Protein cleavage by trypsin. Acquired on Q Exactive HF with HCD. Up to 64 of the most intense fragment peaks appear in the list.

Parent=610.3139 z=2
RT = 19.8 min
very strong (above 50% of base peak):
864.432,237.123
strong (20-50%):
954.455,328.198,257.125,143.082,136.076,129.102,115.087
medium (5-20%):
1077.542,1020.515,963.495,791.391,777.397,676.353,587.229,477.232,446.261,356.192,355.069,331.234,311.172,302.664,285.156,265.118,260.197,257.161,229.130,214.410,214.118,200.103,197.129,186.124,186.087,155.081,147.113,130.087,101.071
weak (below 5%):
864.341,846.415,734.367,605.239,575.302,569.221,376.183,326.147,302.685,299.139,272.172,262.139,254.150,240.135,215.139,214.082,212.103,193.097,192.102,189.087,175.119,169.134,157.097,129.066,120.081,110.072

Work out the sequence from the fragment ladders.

In neutral form, the 2+ precursor at m/z 610.3139 has a mass of 1218.613 Da.

y series (read from the C-terminus; start 19.018, water plus a proton):
y1 147.113: +128.095 = K
y2 260.197: +113.084 = L/I
y3 331.234: +71.037 = A
y4 446.261: +115.027 = D
y5 575.302: +129.041 = E
y6 676.353: +101.051 = T
y7 777.397: +101.044 = T
y8 864.432: +87.035 = S
y9 963.495: +99.063 = V
y10 1020.515: +57.020 = G
y11 1077.542: +57.027 = G
Last y -> MH+ (whole peptide): 142.08 = tentatively A + A

Reading the b ions from the N-terminus, with a proton (1.007) as the start:
b2 143.082: +142.075 = tentatively A + A
b3 200.103: +57.021 = G
b4 257.125: +57.022 = G
b5 356.192: +99.067 = V

These steps get as far as [142.075 Da]GGVSTTEDALK, leaving the gaps open. Read L as L or I.

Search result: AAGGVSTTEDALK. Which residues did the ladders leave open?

142.075 = AA (calculated 142.074)
Calculated mass 1218.609 Da; observed 1218.613 Da.

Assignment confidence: 99%
Marked peaks: 147.11 is y1, 260.20 is y2, 331.23 is y3, 446.26 is y4, 575.30 is y5, 676.35 is y6, 777.40 is y7, 864.43 is y8, 963.50 is y9, 1020.52 is y10, 1077.54 is y11, 143.08 is b2, 200.10 is b3, 257.13 is b4, 356.19 is b5, 129.10 is y1-18, 130.09 is y1-17, 846.42 is y8-18, 115.09 is a2, 229.13 is a4, 328.20 is a5, 186.09 is internal AGG, 214.12 is internal GGV, 285.16 is internal AGGV